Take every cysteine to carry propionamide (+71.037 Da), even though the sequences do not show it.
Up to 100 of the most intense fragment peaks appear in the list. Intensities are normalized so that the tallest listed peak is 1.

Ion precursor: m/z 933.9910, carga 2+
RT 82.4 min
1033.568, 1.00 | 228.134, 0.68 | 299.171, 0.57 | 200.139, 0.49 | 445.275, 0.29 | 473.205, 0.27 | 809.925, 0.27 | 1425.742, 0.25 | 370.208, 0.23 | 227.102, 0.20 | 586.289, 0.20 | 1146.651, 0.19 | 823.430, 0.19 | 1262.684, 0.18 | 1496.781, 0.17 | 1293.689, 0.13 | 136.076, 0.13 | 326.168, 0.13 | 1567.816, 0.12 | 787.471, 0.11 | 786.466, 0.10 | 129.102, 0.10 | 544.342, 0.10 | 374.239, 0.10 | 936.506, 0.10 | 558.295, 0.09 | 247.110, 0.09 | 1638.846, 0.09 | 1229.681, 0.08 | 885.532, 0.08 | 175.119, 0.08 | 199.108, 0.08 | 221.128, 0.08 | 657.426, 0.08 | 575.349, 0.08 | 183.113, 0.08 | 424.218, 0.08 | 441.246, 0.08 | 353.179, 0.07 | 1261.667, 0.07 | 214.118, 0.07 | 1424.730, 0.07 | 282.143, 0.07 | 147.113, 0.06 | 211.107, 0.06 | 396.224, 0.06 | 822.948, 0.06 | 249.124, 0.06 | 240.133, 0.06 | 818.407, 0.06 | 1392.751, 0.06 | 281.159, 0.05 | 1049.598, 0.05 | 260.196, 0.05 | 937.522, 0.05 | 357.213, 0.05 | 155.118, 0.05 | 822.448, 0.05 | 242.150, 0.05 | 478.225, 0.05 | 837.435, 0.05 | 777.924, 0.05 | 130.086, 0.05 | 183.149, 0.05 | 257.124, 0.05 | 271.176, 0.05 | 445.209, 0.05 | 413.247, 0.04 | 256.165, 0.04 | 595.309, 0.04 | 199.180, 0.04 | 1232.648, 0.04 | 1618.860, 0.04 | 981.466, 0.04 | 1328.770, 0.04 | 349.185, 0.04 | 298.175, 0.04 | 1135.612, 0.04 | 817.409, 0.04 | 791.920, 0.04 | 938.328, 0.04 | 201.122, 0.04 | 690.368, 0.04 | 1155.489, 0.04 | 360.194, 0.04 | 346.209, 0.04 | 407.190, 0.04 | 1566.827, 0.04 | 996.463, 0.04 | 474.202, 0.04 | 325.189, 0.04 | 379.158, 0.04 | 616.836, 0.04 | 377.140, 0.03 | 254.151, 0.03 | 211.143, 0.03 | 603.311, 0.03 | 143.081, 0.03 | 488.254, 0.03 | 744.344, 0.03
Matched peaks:
- 1033.568: y9
- 473.205: int PEVM(ox)
- 809.925: y14^2
- 586.289: int PEVM(ox)I
- 1146.651: y10
- 1293.689: y11
- 326.168: int PEV
- 936.506: y8
- 1229.681: y11-CH4SO
- 175.119: y1
- 221.128: a2
- 575.349: y5
- 249.124: b2
- 1392.751: y12
- 837.435: y7
- 777.924: y14-CH4SO^2
- 1618.860: y14
- 349.185: y3
- 690.368: y6
- 360.194: int VM(ox)I
Assignment: TFPEVM(ox)IPVFDILSSR
Chance of being right: 0.99
Lower-ranked matches: none found
Monoisotopic mass: 1865.9597 Da
Error: +4.1 ppm
Share of listed intensity explained: 29%
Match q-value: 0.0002
From protein: Ubiquitin conjugation factor E4 A (UBE4A, A5PKG6)
Position in protein: 264-279
Further peaks fit a co-eluting peptide: NLAAAYDNFVELVANLK (2+), giving y1 147.113, b2 228.134, y2 260.196, b3 299.171, b4 370.208, y3 374.239, b5 441.246, y4 445.275, y5 544.342, y6 657.426

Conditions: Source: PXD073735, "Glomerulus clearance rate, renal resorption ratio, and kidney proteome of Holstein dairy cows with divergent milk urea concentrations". The biological material was derived from Bos taurus. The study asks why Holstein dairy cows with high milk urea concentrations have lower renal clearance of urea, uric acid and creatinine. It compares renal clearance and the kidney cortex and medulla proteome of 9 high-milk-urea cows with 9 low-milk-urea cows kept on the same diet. The sample: strain: German Holstein; material: kidney cortex and medulla; medium: total mixed ration, 15% crude protein. Proteolytic enzyme: trypsin. For these measurements the instrument was Q Exactive HF.